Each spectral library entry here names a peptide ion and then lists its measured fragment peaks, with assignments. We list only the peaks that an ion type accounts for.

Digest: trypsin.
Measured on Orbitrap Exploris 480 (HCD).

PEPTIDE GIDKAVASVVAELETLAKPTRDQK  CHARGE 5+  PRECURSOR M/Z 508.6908
#1 102.056 <17> (imm. E)
#2 129.103 <21> (y1-H2O)
#3 143.119 <67> (a2)
#4 171.114 <34> (b2)
#5 173.094 <36> (internal AE-CO)
#6 201.089 <37> (internal AE)
#7 215.140 <18> (internal TL)
#8 275.176 <16> (y2)
#9 362.707 <12> (b8-H2O++)
#10 398.242 <22> (internal AKPT)
#11 467.272 <13> (y12+++)
#12 485.278 <18> (b5)
#13 533.971 <15> (y14+++)
#14 534.306 <17> (y14+++ M+1)
#15 579.340 <67> (y10++)
#16 584.345 <27> (b6)
#17 643.860 <78> (y11++)
#18 655.383 <21> (b7)
#19 691.392 <14> (y12-H2O++)
#20 700.402 <98> (y12++)
#21 700.903 <100> (y12++ M+1)
#22 724.403 <25> (b8-H2O)
#23 742.416 <43> (b8)
#24 744.407 <57> (y6)
#25 755.928 <12> (y13-H2O++)
#26 764.929 <77> (y13++)
#27 800.440 <83> (y14++)
#28 823.478 <23> (b9-H2O)
#29 841.486 <31> (b9)
#30 849.967 <13> (y15++)
Probability correct: 99%